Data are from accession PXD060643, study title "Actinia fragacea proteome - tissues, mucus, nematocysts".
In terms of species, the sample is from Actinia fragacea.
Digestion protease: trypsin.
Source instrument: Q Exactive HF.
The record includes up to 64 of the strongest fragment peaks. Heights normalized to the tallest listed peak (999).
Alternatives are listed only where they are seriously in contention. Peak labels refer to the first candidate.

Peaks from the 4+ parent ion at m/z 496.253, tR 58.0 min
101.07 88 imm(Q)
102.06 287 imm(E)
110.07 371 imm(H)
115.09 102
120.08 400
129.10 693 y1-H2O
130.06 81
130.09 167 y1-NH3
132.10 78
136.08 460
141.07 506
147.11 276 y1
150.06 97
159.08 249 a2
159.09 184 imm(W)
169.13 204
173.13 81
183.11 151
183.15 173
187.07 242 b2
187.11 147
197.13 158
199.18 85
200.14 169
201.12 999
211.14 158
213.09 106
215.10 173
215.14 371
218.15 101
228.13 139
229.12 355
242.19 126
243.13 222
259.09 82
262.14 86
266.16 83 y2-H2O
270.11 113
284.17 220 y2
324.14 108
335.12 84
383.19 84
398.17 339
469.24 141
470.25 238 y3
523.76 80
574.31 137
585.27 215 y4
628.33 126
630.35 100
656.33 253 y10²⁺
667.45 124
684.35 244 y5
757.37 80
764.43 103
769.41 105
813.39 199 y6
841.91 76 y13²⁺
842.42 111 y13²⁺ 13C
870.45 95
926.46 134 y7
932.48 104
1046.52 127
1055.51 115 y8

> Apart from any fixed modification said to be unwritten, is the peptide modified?
No reportable modification.

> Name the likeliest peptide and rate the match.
{"ADLEELKQELEVDWHK": 0.99}

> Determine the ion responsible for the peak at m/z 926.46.
At m/z 926.46 the ion is y7, which denotes the last 7 residues (LEVDWHK), charge 1+.

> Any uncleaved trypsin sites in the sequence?
1 missed, following K7.

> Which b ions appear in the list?
b2.

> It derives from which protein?
Sodium/potassium-transporting ATPase subunit alpha (LOC116297980, A0A6P8IAD9, Actinia tenebrosa), residues 71 to 86.